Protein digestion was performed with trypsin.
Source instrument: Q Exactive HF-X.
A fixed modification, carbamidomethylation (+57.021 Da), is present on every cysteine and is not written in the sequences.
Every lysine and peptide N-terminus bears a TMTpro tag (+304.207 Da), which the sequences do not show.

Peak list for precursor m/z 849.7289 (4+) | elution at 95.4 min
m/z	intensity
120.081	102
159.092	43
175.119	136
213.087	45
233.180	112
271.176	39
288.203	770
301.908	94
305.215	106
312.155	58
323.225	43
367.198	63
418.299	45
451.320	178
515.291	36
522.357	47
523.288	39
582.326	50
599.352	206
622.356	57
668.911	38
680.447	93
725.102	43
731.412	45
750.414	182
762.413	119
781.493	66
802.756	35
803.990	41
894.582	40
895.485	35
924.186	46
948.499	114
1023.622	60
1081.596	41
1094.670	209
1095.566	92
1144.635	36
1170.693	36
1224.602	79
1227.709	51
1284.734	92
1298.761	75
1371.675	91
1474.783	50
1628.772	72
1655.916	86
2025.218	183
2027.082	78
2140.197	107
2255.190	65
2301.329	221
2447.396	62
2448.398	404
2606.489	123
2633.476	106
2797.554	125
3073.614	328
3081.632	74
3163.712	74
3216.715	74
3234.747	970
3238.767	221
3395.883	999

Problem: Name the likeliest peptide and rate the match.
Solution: EKLDQLKQEFEFWYPVDLR [almost certain]

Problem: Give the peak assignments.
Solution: immonium F 120.081, immonium W 159.092, y1 175.119, y2-NH3 271.176, y2 288.203, tag ion 305.215, internal-PVD 312.155, y5-NH3 582.326, y5 599.352, y6 762.413, y7 948.499, b4 1094.670, y8 1095.566, y9 1224.602, y10 1371.675, y12 1628.772, b9 2025.218, b11 2301.329, b12 2448.398, b14 2797.554, parent 3395.883
Looks chimeric with: AFKDIDIEDLEELDPDFIM[Oxidation]AK, 4+, precursor 849.71. Ions: y1 451.320, y2 522.357, b6 1298.761, b9 1655.916, b12 2027.082, b14 2255.190